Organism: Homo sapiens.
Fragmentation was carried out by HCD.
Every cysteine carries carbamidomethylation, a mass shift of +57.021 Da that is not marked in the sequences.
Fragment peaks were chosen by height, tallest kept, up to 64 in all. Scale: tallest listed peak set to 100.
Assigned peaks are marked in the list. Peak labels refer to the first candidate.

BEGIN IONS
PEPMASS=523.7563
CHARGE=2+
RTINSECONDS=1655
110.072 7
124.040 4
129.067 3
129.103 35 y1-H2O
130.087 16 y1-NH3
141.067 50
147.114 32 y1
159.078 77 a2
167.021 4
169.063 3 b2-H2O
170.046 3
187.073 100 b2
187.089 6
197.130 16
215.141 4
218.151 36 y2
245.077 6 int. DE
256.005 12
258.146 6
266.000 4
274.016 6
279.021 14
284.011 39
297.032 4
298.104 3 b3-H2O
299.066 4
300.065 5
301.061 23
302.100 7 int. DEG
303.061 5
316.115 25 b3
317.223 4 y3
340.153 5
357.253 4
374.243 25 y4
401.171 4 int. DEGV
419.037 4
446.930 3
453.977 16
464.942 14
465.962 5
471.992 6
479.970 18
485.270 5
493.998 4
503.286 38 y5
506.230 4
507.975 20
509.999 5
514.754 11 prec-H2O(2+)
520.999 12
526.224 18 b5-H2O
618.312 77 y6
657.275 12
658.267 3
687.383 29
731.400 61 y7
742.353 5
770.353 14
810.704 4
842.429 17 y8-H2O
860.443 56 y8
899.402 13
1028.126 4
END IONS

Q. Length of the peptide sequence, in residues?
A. 10 residues long.

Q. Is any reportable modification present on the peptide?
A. No modifications to list.

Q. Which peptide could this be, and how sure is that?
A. {"GEELDEGVAK": "firm"}

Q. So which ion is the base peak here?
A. m/z 187.073, ion b2, the first 2 residues (GE), charge 1+.